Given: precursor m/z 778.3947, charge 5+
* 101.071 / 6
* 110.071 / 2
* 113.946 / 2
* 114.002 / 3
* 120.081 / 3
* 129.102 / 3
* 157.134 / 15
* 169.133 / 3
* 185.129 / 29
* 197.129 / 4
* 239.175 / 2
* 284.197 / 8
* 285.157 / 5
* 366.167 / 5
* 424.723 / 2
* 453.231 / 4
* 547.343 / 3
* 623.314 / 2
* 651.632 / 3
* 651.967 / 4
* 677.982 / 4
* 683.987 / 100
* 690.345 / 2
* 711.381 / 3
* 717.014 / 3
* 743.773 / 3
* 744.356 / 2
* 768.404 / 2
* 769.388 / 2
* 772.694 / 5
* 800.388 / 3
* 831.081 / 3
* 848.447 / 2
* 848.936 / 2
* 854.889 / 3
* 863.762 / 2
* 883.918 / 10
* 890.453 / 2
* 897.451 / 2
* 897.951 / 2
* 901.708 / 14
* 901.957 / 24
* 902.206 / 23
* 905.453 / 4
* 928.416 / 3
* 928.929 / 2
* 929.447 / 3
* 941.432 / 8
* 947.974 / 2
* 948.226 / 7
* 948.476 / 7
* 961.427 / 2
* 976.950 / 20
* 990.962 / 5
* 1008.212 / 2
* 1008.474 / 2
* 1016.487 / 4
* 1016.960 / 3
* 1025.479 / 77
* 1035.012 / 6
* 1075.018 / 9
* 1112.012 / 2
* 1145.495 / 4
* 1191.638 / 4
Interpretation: VGQPDLEKGDLFVNLGHPLGENAELYSFHGYSTRK [weak, 60%]
Observed mass: 3886.937 Da
Matched peaks: 101.071 -> imm Q, 110.071 -> imm H, 120.081 -> imm F, 129.102 -> a2, 285.157 -> b3, 424.723 -> y7++, 623.314 -> y10++, 690.345 -> y18+++, 711.381 -> y6, 848.447 -> y7, 863.762 -> y23+++, 901.957 -> b17-NH3++, 1035.012 -> y18++

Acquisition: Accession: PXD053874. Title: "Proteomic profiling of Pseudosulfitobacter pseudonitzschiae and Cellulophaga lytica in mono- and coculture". Organisms in this study: Cellulophaga lytica and Pseudosulfitobacter pseudonitzschiae. The sample: material: cells from agar colonies; medium: RMAR agar (1.2% agar). Proteins were digested with trypsin. Run on Orbitrap Exploris 480, fragmented with HCD.